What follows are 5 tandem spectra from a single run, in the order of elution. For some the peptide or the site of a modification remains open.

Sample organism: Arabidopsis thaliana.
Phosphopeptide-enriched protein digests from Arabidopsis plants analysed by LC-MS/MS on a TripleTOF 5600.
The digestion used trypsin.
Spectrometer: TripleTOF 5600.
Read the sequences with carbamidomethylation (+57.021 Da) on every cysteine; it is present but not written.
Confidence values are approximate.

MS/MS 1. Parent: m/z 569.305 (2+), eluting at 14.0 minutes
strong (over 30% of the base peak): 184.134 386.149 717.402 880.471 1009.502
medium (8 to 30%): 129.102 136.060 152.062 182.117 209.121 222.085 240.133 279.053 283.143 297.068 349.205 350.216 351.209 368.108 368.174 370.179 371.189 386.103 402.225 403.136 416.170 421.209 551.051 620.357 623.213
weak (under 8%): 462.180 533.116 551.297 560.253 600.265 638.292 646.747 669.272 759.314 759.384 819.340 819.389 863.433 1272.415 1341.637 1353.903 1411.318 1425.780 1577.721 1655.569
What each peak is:
- 717.402: y6
- 1009.502: y8
- 880.471: y7
- 240.133: b2-H2O
- 421.209: b3
- 620.357: y5
- 863.433: y7-NH3
What it could be:
1) KEYPNAFIR [likely]
Observed mass: 1136.595 Da

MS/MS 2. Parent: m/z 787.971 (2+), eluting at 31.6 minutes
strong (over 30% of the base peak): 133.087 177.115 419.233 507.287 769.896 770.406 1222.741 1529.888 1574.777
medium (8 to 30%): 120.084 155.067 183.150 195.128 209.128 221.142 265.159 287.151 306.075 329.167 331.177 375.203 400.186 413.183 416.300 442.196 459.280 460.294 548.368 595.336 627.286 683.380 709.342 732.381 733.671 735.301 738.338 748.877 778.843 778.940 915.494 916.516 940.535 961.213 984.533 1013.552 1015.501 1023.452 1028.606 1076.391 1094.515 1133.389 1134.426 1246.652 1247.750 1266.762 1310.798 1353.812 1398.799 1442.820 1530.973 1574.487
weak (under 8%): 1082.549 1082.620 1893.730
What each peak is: none made
What it could be: no reliable match
Observed mass: 1573.927 Da

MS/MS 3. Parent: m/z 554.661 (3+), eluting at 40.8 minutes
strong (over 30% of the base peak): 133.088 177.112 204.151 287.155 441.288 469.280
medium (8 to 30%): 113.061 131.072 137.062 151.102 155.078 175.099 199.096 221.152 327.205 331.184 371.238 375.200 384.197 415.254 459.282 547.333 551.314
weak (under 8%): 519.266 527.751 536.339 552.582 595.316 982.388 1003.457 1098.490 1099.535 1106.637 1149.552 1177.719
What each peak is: none made
What it could be: unassigned
Observed mass: 1660.961 Da

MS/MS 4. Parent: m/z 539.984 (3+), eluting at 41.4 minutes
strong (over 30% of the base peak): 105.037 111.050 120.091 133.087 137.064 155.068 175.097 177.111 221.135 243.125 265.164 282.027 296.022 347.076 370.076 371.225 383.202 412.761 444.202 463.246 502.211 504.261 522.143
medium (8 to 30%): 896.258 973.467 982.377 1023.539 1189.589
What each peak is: none made
What it could be: unassigned
Observed mass: 1616.930 Da

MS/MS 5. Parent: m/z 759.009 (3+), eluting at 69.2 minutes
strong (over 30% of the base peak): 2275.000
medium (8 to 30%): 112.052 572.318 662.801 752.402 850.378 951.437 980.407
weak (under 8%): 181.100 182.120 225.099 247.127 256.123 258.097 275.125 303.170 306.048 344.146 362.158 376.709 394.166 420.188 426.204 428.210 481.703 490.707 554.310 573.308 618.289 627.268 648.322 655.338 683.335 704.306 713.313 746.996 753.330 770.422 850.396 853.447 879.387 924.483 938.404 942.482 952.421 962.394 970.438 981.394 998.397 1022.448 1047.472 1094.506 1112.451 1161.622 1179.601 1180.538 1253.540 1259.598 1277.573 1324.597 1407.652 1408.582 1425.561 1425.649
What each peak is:
- 2275.000: precursor
- 752.402: y8-H3PO4
- 572.318: y6
- 850.378: y8
- 980.407: b9-H2O
- 951.437: y9
- 662.801: b13²⁺
- 225.099: b2
- 924.483: y10-H3PO4
- 1179.601: y13-H3PO4
- 753.330: y7
- 713.313: b14²⁺
- 1324.597: b13
- 362.158: b3
- 490.707: b9-H2O²⁺
- 554.310: y6-H2O
- 1277.573: y13
- 1425.649: b14
- 627.268: b12²⁺
- 704.306: b14-H2O²⁺
- 1022.448: y10
- 1253.540: b12
- 275.125: int HH
- 376.709: y8-H3PO4²⁺
- 853.447: y9-H3PO4
- 1259.598: y13-H2O
- 344.146: b3-H2O
- 1180.538: y12
What it could be:
1) HSHHHSSSTPSAATPT[Phospho]PTAGAR [probable]
Molecular formula: C90H140N33O35P | Share of listed intensity explained: 68% | Observed mass: 2274.005 Da | Order not shown by the fragments: H1-S2, H4-T9, S11-A12, P17-R22